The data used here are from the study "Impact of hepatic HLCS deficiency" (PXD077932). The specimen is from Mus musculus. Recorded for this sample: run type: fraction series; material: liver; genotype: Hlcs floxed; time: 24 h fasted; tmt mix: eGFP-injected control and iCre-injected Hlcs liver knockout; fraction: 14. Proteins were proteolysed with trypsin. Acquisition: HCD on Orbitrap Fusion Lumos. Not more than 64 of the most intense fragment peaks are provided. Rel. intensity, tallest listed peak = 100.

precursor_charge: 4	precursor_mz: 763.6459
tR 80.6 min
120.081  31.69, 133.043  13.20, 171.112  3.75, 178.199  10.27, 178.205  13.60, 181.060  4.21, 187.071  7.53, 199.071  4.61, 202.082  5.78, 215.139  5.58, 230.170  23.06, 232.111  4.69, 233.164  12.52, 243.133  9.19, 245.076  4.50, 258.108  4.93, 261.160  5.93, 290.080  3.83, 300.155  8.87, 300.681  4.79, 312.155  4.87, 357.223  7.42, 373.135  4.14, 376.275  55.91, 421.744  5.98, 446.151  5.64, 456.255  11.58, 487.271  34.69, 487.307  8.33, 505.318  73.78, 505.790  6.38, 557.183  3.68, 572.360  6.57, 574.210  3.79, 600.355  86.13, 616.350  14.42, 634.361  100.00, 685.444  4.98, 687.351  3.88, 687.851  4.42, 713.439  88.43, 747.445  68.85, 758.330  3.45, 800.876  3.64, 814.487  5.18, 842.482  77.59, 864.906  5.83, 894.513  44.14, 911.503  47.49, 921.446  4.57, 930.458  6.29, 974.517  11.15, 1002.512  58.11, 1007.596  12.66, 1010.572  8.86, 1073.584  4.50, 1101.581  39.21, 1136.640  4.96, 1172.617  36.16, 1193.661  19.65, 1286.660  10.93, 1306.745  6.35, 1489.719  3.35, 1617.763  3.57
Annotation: [(120.081, "immonium F"), (133.043, "immonium C(cam)"), (171.112, "int(VA)"), (187.071, "int(GE)"), (202.082, "int(NS)"), (215.139, "int(EL-CO)"), (230.170, "tag ion"), (233.164, "int(LF-CO)"), (243.133, "int(EL)"), (245.076, "int(DE)"), (258.108, "int(EQ)"), (261.160, "int(LF)"), (290.080, "int(EC[+57.0215])"), (300.155, "int(LGE)"), (373.135, "int(DEQ)"), (376.275, "y1"), (446.151, "int(NSDE)"), (487.271, "b2"), (487.307, "y2-H2O"), (505.318, "y2"), (572.360, "a3"), (600.355, "b3"), (616.350, "y3-H2O"), (634.361, "y3"), (685.444, "a4"), (713.439, "b4"), (747.445, "y4"), (814.487, "a5"), (842.482, "b5"), (894.513, "y5"), (974.517, "a6"), (1002.512, "b6"), (1007.596, "y6"), (1073.584, "a7"), (1101.581, "b7"), (1136.640, "y7"), (1172.617, "b8"), (1193.661, "y8"), (1286.660, "b9"), (1306.745, "y9"), (1617.763, "b12")]
Suggested sequence: [+229.1629]-QELIEC[+57.0215]VANSDEQLGELFLEEK[+229.1629] - 99%
Modified residues: a TMT 6/10/11-plex tag on the N-terminus, carbamidomethylation on C6 and a TMT 6/10/11-plex tag on K22 | Formula: C127[13C]8H217N29[15N]2O46S | Calculated monoisotopic mass: 3050.5524 Da | Error: +0.7 ppm | Intensity explained: 85% | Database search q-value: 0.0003 | Source protein: Elongation factor G, mitochondrial (Gfm1, Q8K0D5) | Taxon: Mus musculus | Measured neutral mass: 3050.554 Da | Residues whose order the peaks leave open: Q1-E2, S10-E12